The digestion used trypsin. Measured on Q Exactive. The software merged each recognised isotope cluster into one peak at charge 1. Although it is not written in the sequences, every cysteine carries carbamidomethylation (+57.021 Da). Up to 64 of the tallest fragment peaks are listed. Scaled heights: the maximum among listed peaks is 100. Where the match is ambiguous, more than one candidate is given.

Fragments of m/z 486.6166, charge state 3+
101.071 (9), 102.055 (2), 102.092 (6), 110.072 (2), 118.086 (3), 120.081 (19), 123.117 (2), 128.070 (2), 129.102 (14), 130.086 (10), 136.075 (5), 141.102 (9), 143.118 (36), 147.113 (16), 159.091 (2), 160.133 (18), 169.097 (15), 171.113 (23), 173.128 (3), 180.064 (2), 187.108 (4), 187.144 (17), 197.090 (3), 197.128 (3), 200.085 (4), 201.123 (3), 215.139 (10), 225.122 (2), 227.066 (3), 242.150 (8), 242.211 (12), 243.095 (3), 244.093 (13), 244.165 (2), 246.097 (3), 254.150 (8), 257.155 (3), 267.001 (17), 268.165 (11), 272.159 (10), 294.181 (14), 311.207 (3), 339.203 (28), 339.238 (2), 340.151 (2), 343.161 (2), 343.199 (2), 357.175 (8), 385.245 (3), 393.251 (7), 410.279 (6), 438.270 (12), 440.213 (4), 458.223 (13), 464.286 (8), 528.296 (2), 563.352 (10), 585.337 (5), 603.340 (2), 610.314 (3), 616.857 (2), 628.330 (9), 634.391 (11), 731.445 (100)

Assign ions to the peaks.
147.113  y1 +K
294.181  y2 +F
393.251  y3 +V
197.128  y3 2+
464.286  y4 +A
563.352  y5 +V
634.391  y6 +A
731.445  y7 +P
171.113  b2 +AV
272.159  b3 +T
385.245  b4 +L
628.330  b6 +QD
129.102  y1-H2O
130.086  y1-NH3
528.296  y10-H2O 2+
585.337  y11-NH3 2+
254.150  b3-H2O
610.314  b6-H2O
143.118  a2
244.165  a3
141.102  internal PA-CO
169.097  internal PA
173.128  internal VT-CO
187.144  internal TL-CO
201.123  internal VT
215.139  internal TL
242.150  internal LQ
244.093  internal QD
268.165  internal VPA
339.203  internal PAVA
343.161  internal QDV
343.199  internal TLQ
357.175  internal LQD
438.270  internal PAVAV
440.213  internal QDVP
458.223  internal TLQD
101.071  imm(Q)
120.081  imm(F)

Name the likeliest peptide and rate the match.
AVTLQDVPAVAVFK
How sure: near certain

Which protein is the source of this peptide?
Protein disulfide-isomerase tmx3a (tmx3a, A0A8M1N5Y4), residues 186 to 199.

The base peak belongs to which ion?
m/z 731.445 = y7; the last 7 residues (PAVAVFK), charge 1+.